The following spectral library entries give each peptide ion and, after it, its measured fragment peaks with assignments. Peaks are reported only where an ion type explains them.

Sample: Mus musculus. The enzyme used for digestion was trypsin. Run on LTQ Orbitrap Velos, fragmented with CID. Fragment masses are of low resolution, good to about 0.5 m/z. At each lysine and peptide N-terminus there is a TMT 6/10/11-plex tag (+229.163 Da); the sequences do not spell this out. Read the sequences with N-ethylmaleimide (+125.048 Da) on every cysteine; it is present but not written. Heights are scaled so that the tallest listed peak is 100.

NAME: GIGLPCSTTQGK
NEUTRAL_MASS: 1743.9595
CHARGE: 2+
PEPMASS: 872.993
| MZ | int | assignment |
| ---: | ---: | ---: |
| 287.23 | 13 | b1 |
| 372.33 | 11 | a2 |
| 376.32 | 18 | y1 |
| 400.20 | 20 | b2 |
| 433.36 | 18 | y2 |
| 457.23 | 53 | b3 |
| 542.37 | 32 | a4 |
| 570.37 | 69 | b4 |
| 850.59 | 20 | y6 |
| 1175.48 | 100 | y8 |
| 1345.57 | 18 | y10 |
Confidence in the match: very high, 99%

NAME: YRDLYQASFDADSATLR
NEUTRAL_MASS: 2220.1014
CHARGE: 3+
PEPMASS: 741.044
| MZ | int | assignment |
| ---: | ---: | ---: |
| 332.69 | 15 | b3²⁺ |
| 470.81 | 8 | b5²⁺ |
| 534.89 | 27 | b6²⁺ |
| 547.27 | 49 | y5 |
| 548.31 | 9 | y5 M+1 |
| 570.33 | 12 | b7²⁺ |
| 613.88 | 20 | b8²⁺ |
| 647.36 | 6 | b3-NH3 |
| 662.41 | 8 | y6 |
| 664.39 | 9 | b3 |
| 687.31 | 12 | b9²⁺ |
| 733.36 | 27 | y7 |
| 734.37 | 7 | y7 M+1 |
| 735.13 | 13 | precursor-H2O³⁺ |
| 744.97 | 10 | b10²⁺ |
| 760.36 | 12 | b4-NH3 |
| 780.35 | 7 | b11²⁺ |
| 838.00 | 100 | b12²⁺ |
| 848.37 | 22 | y8 |
| 881.58 | 9 | b13²⁺ |
| 923.45 | 7 | b5-NH3 |
| 958.54 | 16 | b15-H2O²⁺ |
| 967.52 | 10 | b15²⁺ |
| 995.44 | 10 | y9 |
| 1024.04 | 7 | b16²⁺ |
| 1068.45 | 6 | b6 |
| 1082.51 | 14 | y10 |
| 1083.34 | 6 | y10 M+1 |
| 1139.63 | 7 | b7 |
| 1153.50 | 12 | y11 |
| 1557.63 | 6 | y14 |
Confidence in the match: very high, 99%

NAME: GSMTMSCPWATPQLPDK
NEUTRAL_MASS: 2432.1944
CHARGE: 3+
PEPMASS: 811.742
| MZ | int | assignment |
| ---: | ---: | ---: |
| 376.24 | 14 | y1 |
| 463.92 | 37 | y6²⁺ |
| 514.23 | 6 | y7²⁺ |
| 541.01 | 7 | y8-H2O²⁺ |
| 588.37 | 60 | y3 |
| 589.34 | 21 | y3 M+1 |
| 691.62 | 8 | y10²⁺ |
| 701.39 | 6 | y4 |
| 703.69 | 13 | b10²⁺ |
| 737.39 | 6 | b5 |
| 754.58 | 64 | b11²⁺ |
| 803.22 | 9 | b12²⁺ |
| 829.57 | 10 | y5 |
| 858.08 | 13 | b13-H2O²⁺ |
| 914.68 | 25 | y13²⁺ or b14-H2O²⁺ |
| 923.68 | 100 | b14²⁺ |
| 926.50 | 57 | y6 |
| 927.48 | 27 | y6 M+1 |
| 1027.56 | 13 | y7 |
| 1028.58 | 7 | y7 M+1 |
| 1052.32 | 15 | b7 |
| 1053.43 | 9 | b7 M+1 |
| 1507.57 | 21 | b11 |
| 1508.62 | 20 | b11 M+1 |
Confidence in the match: very high, 99%

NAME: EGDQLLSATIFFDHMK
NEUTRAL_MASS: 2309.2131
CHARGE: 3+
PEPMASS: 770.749
| MZ | int | assignment |
| ---: | ---: | ---: |
| 376.33 | 60 | y1 |
| 453.75 | 25 | y5²⁺ |
| 507.31 | 68 | y2 |
| 531.21 | 38 | b3 |
| 563.81 | 31 | b9-H2O²⁺ |
| 572.94 | 25 | b9²⁺ |
| 583.97 | 24 | y7²⁺ |
| 620.43 | 46 | b10-H2O²⁺ |
| 644.34 | 51 | y3 |
| 659.36 | 52 | b4 |
| 759.48 | 53 | y4 |
| 764.85 | 24 | precursor-H2O³⁺ |
| 885.45 | 65 | b6 |
| 890.50 | 36 | y13²⁺ |
| 902.44 | 71 | b14²⁺ |
| 906.51 | 60 | y5 |
| 948.15 | 39 | y14²⁺ |
| 954.48 | 25 | b7-H2O |
| 968.01 | 57 | b15²⁺ |
| 976.58 | 25 | y15²⁺ |
| 1043.56 | 31 | b8 |
| 1053.49 | 100 | y6 |
Confidence in the match: very high, 99%

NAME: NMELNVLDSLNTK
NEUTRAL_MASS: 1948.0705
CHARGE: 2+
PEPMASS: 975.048
| MZ | int | assignment |
| ---: | ---: | ---: |
| 376.27 | 17 | y1 |
| 447.26 | 15 | a2 |
| 604.34 | 35 | b3 |
| 791.44 | 100 | y5 |
| 831.38 | 21 | b5 |
| 906.50 | 15 | y6 |
| 930.37 | 27 | b6 |
| 1019.53 | 27 | y7 |
| 1158.61 | 49 | b8 |
| 1232.61 | 16 | y9 |
| 1345.74 | 16 | y10 |
| 1474.78 | 14 | y11 |
Confidence in the match: very high, 99%